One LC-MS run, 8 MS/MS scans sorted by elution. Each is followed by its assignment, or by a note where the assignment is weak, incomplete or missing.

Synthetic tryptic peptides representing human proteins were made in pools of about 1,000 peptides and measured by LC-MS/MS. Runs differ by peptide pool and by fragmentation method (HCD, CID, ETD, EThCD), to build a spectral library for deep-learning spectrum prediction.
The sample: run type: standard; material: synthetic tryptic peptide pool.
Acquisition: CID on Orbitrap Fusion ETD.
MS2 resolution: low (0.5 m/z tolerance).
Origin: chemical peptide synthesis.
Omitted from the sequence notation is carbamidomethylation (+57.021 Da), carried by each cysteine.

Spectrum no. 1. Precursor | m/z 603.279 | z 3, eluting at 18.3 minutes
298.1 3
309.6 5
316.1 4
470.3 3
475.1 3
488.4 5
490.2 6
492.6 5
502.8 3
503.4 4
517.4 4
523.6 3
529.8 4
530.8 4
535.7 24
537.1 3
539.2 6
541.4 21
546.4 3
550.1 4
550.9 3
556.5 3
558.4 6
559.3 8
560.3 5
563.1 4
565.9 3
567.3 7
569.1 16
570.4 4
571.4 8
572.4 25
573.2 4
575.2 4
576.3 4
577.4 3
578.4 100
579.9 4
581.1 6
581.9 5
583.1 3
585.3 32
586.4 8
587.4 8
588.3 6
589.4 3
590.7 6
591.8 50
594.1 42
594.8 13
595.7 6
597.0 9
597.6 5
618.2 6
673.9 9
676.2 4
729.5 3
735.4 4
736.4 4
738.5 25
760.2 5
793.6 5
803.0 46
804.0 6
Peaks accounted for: b4 = 490.2; b5 = 618.2; b11 2+ = 673.9; b12 2+ = 738.5; b13 2+ = 803.0; b13 3+ = 535.7; b14 3+ = 578.4; b10-H2O 2+ or b10-NH3 2+ = 591.8
Candidates, best first:
* HSQHQPPHLHFEEQG	0.75
* something unlisted	0.25

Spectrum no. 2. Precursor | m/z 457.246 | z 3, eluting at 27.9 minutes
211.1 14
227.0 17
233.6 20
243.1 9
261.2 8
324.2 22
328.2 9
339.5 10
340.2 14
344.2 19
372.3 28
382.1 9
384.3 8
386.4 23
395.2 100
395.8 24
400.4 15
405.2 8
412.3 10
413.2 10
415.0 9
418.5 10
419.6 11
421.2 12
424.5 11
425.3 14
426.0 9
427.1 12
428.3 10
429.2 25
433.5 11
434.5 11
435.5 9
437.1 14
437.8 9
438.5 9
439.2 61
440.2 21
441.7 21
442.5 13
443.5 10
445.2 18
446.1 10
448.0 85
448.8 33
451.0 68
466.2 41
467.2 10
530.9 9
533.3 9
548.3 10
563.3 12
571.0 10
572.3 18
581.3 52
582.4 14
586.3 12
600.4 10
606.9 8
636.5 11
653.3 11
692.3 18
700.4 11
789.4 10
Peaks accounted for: y4 = 466.2; y6 = 692.3; y7 = 789.4; y7 2+ = 395.2; y10 2+ = 572.3; b2 = 227.0; b3 = 340.2; b5 = 581.3; b5-H2O or y10-H2O 2+ = 563.3; y4 isotope = 467.2; b5 isotope = 582.4
Candidates, best first:
* PELLQPPEPGHR	0.99
Theoretical neutral mass: 1368.7150 Da | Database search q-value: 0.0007

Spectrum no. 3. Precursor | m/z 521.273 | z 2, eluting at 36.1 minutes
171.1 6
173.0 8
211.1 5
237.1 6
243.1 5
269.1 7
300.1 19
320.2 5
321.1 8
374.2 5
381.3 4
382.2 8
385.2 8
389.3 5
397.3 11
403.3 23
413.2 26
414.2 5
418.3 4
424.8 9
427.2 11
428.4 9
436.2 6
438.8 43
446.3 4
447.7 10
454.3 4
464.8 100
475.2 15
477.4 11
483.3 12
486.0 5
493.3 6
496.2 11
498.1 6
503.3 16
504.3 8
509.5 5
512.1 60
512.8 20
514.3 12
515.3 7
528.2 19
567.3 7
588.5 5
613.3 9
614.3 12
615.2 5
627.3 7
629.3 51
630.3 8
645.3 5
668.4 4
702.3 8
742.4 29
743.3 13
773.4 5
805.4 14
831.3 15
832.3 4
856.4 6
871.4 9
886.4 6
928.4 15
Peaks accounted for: y2 = 269.1; y3 = 397.3; y4 = 528.2; y5 = 629.3; y6 = 742.4; y7 = 871.4; y7 2+ = 436.2; y8 = 928.4; y8 2+ = 464.8; b2 = 171.1; b3 = 300.1; b4 = 413.2; b5 = 514.3; b6 = 645.3; b7 = 773.4; b8 = 886.4; y7-H2O 2+ = 427.2; b5-H2O = 496.2; b6-H2O = 627.3; a4 = 385.2; precursor-H2O 2+ = 512.1; b4 isotope = 414.2; y5 isotope = 630.3; y6 isotope = 743.3
Candidates, best first:
* LGELTMQLH	0.99
Theoretical neutral mass: 1040.5325 Da | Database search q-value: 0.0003

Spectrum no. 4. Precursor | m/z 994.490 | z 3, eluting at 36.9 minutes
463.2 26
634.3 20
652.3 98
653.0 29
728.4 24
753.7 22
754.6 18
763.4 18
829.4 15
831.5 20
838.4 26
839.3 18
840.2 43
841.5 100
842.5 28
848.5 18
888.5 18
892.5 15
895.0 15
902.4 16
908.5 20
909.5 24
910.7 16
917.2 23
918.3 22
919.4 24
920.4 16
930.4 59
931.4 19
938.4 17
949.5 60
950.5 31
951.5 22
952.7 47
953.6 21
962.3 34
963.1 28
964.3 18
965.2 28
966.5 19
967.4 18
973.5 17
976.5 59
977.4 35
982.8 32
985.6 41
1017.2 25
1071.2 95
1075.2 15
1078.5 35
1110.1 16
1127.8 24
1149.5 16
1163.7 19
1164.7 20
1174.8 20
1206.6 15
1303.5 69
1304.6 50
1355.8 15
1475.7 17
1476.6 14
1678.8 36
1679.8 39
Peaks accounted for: y6 = 634.3; y7 = 763.4; y8 = 892.5; y9 = 949.5; y10 = 1078.5; y11 = 1149.5; y12 = 1206.6; y13 = 1303.5; y13 2+ = 652.3; y15 = 1475.7; y21 2+ = 1071.2; y22 2+ = 1127.8; b6 = 728.4; b7 = 841.5; b8 = 938.4; b10 = 1163.7; b15 = 1678.8; b15 2+ = 840.2; b16 2+ = 888.5; b17 2+ = 917.2; b18 2+ = 952.7; b19 2+ = 1017.2; b21 2+ = 1110.1; b22 2+ = 1174.8; b7 isotope = 842.5; y9 isotope = 950.5; y13 isotope = 1304.6; y15 isotope = 1476.6; b15 isotope = 1679.8
Candidates, best first:
* LSEELRLPPQTLEGDPGAEGEEGTTTVR	0.90
Theoretical neutral mass: 2980.4625 Da | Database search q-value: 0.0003

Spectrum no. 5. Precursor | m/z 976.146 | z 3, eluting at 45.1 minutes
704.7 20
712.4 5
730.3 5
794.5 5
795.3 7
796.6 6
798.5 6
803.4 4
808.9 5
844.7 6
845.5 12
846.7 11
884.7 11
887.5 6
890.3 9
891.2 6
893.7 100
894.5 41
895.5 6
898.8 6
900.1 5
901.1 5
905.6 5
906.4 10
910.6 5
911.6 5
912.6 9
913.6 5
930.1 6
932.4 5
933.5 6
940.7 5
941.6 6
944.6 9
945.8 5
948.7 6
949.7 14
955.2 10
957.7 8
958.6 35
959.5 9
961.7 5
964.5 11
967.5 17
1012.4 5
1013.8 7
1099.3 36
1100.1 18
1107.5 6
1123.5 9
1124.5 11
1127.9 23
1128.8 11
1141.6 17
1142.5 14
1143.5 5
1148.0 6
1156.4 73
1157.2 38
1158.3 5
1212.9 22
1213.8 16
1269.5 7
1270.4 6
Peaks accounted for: y12 2+ = 704.7; y16 2+ = 893.7; y20 2+ = 1099.3; y21 2+ = 1127.9; y22 2+ = 1156.4; y23 2+ = 1212.9; y25 3+ = 890.3; b7 = 730.3; b10 = 1012.4; b11 = 1141.6; b11-H2O = 1123.5; b11-NH3 = 1124.5; b11 isotope = 1142.5
Candidates, best first:
* EEMLLGGPGQEPPPSPSLDDYVRSISR	0.90
Theoretical neutral mass: 2925.4178 Da | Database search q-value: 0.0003

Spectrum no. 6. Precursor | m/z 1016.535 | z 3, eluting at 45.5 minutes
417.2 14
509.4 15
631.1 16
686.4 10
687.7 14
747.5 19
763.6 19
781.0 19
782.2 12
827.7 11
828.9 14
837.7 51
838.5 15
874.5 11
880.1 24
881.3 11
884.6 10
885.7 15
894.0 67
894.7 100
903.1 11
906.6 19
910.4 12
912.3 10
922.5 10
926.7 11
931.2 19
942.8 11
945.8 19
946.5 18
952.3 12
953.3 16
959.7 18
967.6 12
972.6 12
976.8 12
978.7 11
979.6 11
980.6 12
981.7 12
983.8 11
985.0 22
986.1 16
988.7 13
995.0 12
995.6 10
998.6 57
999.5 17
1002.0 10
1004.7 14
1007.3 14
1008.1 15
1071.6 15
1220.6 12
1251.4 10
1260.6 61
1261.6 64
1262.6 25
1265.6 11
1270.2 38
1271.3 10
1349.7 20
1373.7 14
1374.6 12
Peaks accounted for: y4 = 509.4; y8 = 906.6; y11 = 1260.6; y11 2+ = 631.1; y12 = 1373.7; b14 2+ = 781.0; b15 2+ = 837.7; b16 2+ = 894.0; b17 2+ = 942.8; b18 2+ = 1007.3; b7-H2O = 747.5; b9-NH3 = 922.5; y12 isotope = 1374.6
Candidates, best first:
* TARHSVLSSYLTEDILPEQGLQVSFQK picked at isotope +1	0.50
* TARHSVLSSYLTEDILPEQ(+0.98)GLQVSFQK	0.30
* something unlisted	0.20
The 1 Da shift has two readings: isotope or deamidation.

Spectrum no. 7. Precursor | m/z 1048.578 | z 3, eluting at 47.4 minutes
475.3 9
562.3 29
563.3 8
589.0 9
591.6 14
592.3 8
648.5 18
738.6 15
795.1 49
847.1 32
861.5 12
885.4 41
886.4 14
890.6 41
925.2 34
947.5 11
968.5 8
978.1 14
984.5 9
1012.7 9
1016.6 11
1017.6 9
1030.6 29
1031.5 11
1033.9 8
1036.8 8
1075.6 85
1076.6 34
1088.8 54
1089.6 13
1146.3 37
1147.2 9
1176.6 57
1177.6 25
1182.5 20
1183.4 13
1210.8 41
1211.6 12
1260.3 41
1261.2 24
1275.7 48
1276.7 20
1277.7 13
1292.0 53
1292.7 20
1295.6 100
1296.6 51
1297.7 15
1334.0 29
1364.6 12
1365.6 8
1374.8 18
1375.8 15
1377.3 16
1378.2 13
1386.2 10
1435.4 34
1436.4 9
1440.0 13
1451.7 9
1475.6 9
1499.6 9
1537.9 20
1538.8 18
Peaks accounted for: y9 = 1075.6; y10 = 1176.6; y10 2+ = 589.0; y11 = 1275.7; y12 = 1374.8; y13 = 1537.9; y16 2+ = 925.2; y23 2+ = 1292.0; y23 3+ = 861.5; y26 2+ = 1440.0; y27 2+ = 1475.6; b6 = 562.3; b12 = 1182.5; b13 = 1295.6; b19 2+ = 984.5; b26 2+ = 1386.2; b27 2+ = 1435.4; b28 2+ = 1499.6; b15-H2O 2+ = 738.6; b16-H2O 2+ = 795.1; b9 or b17 2+ = 885.4; b6 isotope = 563.3; y9 isotope = 1076.6; y10 isotope = 1177.6; b12 isotope = 1183.4; y11 isotope = 1276.7; b13 isotope = 1296.6; y12 isotope = 1375.8; y13 isotope = 1538.8
Candidates, best first:
* PPAPAQPPEPEALPTIYVVTPTYARLVQK	0.99
Theoretical neutral mass: 3142.7067 Da | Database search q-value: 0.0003

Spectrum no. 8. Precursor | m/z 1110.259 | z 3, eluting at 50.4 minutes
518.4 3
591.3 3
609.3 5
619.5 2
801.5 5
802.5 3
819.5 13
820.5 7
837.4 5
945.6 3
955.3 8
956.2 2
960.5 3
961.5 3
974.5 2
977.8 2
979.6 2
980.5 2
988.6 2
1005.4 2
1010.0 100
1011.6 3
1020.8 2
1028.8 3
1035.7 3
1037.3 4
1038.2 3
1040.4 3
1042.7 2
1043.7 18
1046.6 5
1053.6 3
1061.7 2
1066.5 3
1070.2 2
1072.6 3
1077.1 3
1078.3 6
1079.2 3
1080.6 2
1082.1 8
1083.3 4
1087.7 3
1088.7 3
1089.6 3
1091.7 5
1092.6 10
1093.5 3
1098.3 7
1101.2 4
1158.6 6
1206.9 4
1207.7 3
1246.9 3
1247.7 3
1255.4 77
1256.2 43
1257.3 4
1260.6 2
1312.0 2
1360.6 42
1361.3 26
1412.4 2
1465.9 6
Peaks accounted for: y17 2+ = 1061.7; y19 2+ = 1158.6; y21 2+ = 1255.4; y23 2+ = 1360.6; y25 2+ = 1465.9; y26 3+ = 1010.0; y27 3+ = 1043.7; b6 = 609.3; b8 = 819.5; b6-H2O = 591.3; b8-H2O = 801.5; b11-H2O = 1092.6; b8-H2O isotope = 802.5; b8 isotope = 820.5; b11-H2O isotope = 1093.5
Candidates, best first:
* AETPPLPIPPPPPDIQPLERYWAAHQ(+0.98)QLR	0.20
* AETPPLPIPPPPPDIQPLERYWAAHQQ(+0.98)LR	0.20
* AETPPLPIPPPPPDIQ(+0.98)PLERYWAAHQQLR	0.15
* AETPPLPIPPPPPDIQPLER(+0.98)YWAAHQQLR	0.15
* something unlisted	0.30
Localization is not certain.